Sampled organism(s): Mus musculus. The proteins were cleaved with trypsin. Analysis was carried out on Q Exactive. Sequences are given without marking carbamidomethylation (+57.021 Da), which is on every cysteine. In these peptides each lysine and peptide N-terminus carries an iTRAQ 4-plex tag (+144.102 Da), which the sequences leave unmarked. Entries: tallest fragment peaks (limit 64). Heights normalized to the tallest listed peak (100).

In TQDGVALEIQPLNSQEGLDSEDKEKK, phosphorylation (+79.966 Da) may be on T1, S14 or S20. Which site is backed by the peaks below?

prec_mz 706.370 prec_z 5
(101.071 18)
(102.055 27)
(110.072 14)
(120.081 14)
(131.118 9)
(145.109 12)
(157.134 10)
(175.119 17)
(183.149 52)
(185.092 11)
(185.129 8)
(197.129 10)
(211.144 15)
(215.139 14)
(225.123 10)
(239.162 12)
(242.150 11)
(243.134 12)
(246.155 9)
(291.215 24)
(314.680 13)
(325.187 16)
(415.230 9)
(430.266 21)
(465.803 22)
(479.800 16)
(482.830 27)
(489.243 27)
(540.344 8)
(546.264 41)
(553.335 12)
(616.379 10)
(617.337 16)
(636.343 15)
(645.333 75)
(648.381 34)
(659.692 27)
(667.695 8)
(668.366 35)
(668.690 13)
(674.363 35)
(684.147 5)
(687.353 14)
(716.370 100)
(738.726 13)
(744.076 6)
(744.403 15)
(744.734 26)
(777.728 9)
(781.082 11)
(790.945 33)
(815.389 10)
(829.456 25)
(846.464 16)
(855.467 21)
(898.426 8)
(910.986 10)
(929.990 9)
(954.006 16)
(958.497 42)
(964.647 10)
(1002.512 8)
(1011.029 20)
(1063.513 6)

The ion evidence from y_7²⁺ at 648.381, y_10²⁺ at 790.945 and y_11²⁺ at 855.467 matches a modified S14 and not a modification on S20. Putting the modification on S14 matches b_5 at 645.333, b_6 at 716.370 and b_8 at 958.497; putting it on T1 does not. The modification lies on S14, hence TQDGVALEIQPLNS(ph)QEGLDSEDKEKK.

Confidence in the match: 98%
Ions assigned: 101.07 Q immonium; 102.06 E immonium; 145.11 tag ion; 157.13 int AL-CO; 183.15 int PL-CO; 185.13 int AL; 211.14 int PL; 215.14 int LE-CO; 225.12 int LE-H2O; 242.15 int IQ; 243.13 int LE; 246.16 b_1; 291.22 y_1; 325.19 int PLN; 482.83 y_4²⁺; 489.24 b_3; 540.34 y_5²⁺; 546.26 b_4; 617.34 a_5; 645.33 b_5; 648.38 y_7²⁺; 716.37 b_6; 790.95 y_10²⁺; 829.46 b_7; 846.46 y_11-H2O²⁺; 855.47 y_11²⁺; 910.99 y_12-NH3²⁺; 954.01 y_13-H3PO4²⁺; 958.50 b_8; 964.65 y_4; 1011.03 y_14-H3PO4²⁺